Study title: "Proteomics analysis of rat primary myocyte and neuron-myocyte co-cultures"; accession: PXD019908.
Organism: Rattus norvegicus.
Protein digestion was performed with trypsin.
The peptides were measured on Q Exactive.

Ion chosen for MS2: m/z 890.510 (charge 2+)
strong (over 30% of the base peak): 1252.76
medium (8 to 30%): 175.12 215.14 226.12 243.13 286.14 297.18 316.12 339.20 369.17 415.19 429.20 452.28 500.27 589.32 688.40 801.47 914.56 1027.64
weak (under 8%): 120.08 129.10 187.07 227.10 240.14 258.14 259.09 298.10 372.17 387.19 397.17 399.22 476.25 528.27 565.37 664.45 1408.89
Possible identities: {"IEEGVPQLLIVLTAER": 0.99}
PTMs: none
Calculated mass: 1779.0142 Da
Share of listed intensity explained: 80%
Backbone bonds with an ion: 11 of 15
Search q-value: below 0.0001
Stretches of unproven order: I1-E2, P6-Q7, T13-E15
Fragment ions:
y11: 1252.76
b2: 243.13
int PQ: 226.12
int PQL: 339.20
b4: 429.20
a5: 500.27
y8: 914.56
y6: 688.40
y7: 801.47
a2: 215.14
int EEG: 316.12
y9: 1027.64
y1: 175.12
int EGV: 286.14
int PQLL: 452.28
y5: 589.32
b3: 372.17
int EG: 187.07
y4: 476.25
int PQLLI: 565.37
int EEG-H2O: 298.10
int EE: 259.09
b5: 528.27